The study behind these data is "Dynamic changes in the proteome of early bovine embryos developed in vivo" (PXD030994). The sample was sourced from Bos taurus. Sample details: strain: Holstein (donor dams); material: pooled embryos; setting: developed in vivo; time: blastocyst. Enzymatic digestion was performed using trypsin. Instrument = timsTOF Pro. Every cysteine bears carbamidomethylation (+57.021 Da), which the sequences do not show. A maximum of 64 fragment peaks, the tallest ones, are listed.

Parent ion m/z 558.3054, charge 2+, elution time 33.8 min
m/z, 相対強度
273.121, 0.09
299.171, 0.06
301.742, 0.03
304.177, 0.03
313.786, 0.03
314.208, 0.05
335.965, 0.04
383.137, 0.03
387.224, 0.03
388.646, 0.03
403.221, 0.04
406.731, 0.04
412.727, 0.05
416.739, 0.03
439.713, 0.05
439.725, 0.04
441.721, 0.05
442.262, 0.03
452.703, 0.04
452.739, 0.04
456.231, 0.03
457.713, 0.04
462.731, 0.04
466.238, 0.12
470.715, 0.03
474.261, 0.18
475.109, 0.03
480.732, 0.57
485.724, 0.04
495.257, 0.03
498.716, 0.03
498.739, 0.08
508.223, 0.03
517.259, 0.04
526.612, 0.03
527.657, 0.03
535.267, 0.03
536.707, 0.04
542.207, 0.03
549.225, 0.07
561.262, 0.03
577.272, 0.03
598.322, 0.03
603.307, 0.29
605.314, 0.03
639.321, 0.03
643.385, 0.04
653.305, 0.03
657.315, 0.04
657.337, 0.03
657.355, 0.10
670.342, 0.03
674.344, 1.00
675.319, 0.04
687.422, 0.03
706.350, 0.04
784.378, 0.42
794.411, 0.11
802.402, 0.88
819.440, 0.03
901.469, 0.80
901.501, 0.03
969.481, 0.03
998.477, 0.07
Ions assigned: 273.12 [y2-NH3] | 299.17 [internal VQA] | 314.21 [b3] | 442.26 [b4] | 474.26 [y4] | 603.31 [y5] | 657.32 [y6-NH3] | 674.34 [y6] | 802.40 [y7] | 901.47 [y8]
Suggested sequence: TLVQAEALDR
Match confidence: very high
Modifications: none
Elemental formula: C47H82N14O17
Calculated monoisotopic mass: 1114.5982 Da
Intensity explained: 52%
Bond coverage: 5 of 9
Protein's organism: Bos taurus